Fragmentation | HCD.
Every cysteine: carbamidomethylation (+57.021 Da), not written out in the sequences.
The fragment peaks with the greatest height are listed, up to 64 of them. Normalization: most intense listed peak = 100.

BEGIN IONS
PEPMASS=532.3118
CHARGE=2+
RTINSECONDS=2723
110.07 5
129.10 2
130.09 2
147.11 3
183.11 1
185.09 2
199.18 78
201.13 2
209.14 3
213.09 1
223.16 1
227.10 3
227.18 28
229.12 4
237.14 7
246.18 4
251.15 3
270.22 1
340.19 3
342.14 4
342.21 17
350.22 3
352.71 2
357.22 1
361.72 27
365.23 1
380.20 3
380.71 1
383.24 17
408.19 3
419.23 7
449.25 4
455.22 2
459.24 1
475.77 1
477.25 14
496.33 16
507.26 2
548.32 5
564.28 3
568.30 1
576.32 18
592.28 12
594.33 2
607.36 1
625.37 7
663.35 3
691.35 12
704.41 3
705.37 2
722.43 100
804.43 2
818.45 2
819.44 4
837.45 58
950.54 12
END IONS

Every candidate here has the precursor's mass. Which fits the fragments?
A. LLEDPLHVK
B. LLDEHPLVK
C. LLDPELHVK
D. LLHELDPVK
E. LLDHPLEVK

(C)

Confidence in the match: 0.99
Assignments:
147.11: y(1)
246.18: y(2)
383.24: y(3)
496.33: y(4)
625.37: y(5)
722.43: y(6)
361.72: y(6)²⁺
837.45: y(7)
419.23: y(7)²⁺
950.54: y(8)
475.77: y(8)²⁺
227.18: b(2)
342.21: b(3)
568.30: b(5)
818.45: b(7)
129.10: y(1)-H2O
130.09: y(1)-NH3
365.23: y(3)-H2O
607.36: y(5)-H2O
704.41: y(6)-H2O
352.71: y(6)-H2O²⁺
819.44: y(7)-H2O
199.18: a(2)
185.09: int DP-CO
201.13: int LD-CO
209.14: int HV-CO
213.09: int DP
223.16: int LH-CO
227.10: int PE
229.12: int LD
237.14: int HV
251.15: int LH
340.19: int PEL
350.22: int LHV
380.20: int ELH
455.22: int LDPE
477.25: int PELH
576.32: int PELHV
110.07: H immonium